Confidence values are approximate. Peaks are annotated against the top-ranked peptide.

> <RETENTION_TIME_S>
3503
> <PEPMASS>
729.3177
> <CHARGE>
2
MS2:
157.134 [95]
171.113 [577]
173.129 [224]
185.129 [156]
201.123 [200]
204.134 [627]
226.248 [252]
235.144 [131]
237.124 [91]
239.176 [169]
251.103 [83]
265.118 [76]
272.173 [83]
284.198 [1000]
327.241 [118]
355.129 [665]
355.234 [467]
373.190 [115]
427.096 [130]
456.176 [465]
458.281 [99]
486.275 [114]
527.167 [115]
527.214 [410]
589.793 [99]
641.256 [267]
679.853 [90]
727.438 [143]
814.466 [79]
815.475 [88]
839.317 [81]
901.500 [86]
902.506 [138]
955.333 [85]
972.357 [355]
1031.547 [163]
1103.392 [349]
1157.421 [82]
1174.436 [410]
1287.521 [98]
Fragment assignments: 204.13 -> y2+, 355.13 -> y3+, 456.18 -> y4+, 527.21 -> y5+, 641.26 -> y6+, 972.36 -> y9+, 1103.39 -> y10+, 1174.44 -> y11+, 1287.52 -> y12+, 171.11 -> b2+, 284.20 -> b3+, 355.23 -> b4+, 486.28 -> b5+, 839.32 -> y8-H2O+, 955.33 -> y9-NH3+, 327.24 -> a4+, 458.28 -> a5+, 157.13 -> LA-CO internal, 185.13 -> LA internal
Sequence: GILAMDESNATC(+47.98)GK
Certainty: probable, 90%
Monoisotopic mass: 1456.6174 Da | Mass error: +2.4 ppm | Explained intensity: 71% | Precursor neutral mass: 1456.621 Da | Stretches of unproven order: G1-I2, D6-S8, G13-K14

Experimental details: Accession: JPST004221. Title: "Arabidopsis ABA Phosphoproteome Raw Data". The sample was obtained from Arabidopsis thaliana. Sample conditions: strain: Col-0; genotype: wild type; material: shoot; treatment: abscisic acid (ABA); dose: 50 µM; time: 90 min; extract: phosphopeptide enrichment (HAMMOC). The protease here was trypsin. The fragmentation method was HCD, and the measurements were made on Q Exactive.